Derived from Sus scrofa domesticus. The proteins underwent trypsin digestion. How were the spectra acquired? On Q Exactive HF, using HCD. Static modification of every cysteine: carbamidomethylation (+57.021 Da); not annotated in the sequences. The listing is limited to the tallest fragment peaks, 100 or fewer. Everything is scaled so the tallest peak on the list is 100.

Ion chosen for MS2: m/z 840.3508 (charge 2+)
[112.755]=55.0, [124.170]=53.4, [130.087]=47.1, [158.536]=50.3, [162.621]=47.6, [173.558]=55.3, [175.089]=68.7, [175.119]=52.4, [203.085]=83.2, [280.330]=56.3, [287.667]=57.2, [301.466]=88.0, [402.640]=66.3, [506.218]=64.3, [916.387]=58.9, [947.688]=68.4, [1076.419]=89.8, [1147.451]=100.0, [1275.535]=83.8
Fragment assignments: [(175.12, "y1 +R"), (506.22, "y4 +SED"), (916.39, "y7 +CHL"), (1076.42, "y8 +C"), (1147.45, "y9 +A"), (1275.54, "y11 +GA"), (203.09, "b2 +MA"), (175.09, "a2")]
Best candidate: MATTGAACCHLSEDR, probability 99%
Formula: C64H106N22O25S3
Precursor mass error: +0.5 ppm
Order not fixed by the main ion series: M1-A2, G5-A6, C9-L11, S12-D14